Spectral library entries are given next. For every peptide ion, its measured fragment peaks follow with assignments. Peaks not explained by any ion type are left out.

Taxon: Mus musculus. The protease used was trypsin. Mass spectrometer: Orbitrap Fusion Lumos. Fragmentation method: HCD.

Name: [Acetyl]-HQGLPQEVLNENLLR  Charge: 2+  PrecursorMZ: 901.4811
110.072	2	H immonium
152.083	18	a1
175.121	10	y1
180.078	3	b1
186.090	2	internal-QG
226.120	3	internal-PQ
228.134	3	internal-LN
280.142	3	a2
290.127	20	b2-H2O
291.109	3	b2-NH3
299.173	5	internal-QGL
308.138	14	b2
347.149	17	b3-H2O
355.163	3	internal-PQE
365.158	15	b3
450.250	14	a4
454.233	2	internal-PQEV
460.234	13	b4-H2O
478.244	26	b4
515.332	6	y4
662.866	4	y11++
758.422	4	y6
832.410	3	b7
871.512	9	y7
892.475	15	precursor-H2O++
931.477	3	b8
970.558	8	y8
1099.615	6	y9
1227.695	5	y10
1307.703	5	y11-NH3
1324.732	100	y11
1437.818	6	y12
1494.843	35	y13
1605.853	3	y14-NH3
1622.893	6	y14
How sure: 90%